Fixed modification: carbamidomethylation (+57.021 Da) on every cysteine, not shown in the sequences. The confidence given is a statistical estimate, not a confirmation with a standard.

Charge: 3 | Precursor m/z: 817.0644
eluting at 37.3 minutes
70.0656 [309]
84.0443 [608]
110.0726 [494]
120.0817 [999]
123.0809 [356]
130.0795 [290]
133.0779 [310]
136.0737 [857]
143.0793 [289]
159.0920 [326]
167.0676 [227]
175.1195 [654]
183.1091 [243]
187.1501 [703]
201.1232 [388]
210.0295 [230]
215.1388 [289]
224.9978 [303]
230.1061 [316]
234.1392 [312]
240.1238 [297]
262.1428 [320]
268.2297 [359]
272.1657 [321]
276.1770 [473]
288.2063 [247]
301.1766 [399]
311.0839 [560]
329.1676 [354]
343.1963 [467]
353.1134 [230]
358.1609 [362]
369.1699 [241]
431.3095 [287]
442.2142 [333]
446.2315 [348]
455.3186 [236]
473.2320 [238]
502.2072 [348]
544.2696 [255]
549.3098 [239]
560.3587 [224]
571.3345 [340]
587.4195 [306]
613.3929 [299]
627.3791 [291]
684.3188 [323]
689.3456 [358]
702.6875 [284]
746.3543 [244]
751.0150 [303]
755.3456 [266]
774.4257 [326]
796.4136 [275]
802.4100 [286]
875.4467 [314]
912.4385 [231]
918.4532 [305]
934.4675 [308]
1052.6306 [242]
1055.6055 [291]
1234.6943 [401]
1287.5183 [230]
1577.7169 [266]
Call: DEIKERFAQTM[Oxidation]EFVEEYLR
Match confidence: low
Peak annotations: 84.0443 E-H2O immonium; 120.0817 F immonium; 136.0737 Y immonium; 175.1195 y1; 288.2063 y2; 358.1609 b3; 918.4532 b7

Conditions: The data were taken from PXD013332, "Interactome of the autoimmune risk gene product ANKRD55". The sample originates from Homo sapiens. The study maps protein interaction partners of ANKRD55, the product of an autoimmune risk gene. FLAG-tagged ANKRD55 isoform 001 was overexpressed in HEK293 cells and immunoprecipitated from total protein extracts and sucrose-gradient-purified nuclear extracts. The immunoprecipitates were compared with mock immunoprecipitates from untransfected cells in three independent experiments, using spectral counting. FLAG immunoprecipitation; SDS-PAGE with SYPRO Ruby staining; whole lanes cut into gel pieces; in-gel trypsin digestion; nanoAcquity UPLC with BEH130 C18 column, 60 min gradient; LTQ Orbitrap XL DDA with CID top 6; some samples TiO2 phosphopeptide enrichment. Sample details: strain: HEK293; material: cells; genotype: overexpression of FLAG-ANKRD55 isoform 001; extract: total protein extract, FLAG immunoprecipitate; method: nanoLC-MS/MS, LTQ Orbitrap XL, DDA CID. Peptides were generated by digestion with trypsin. Fragmentation method: CID.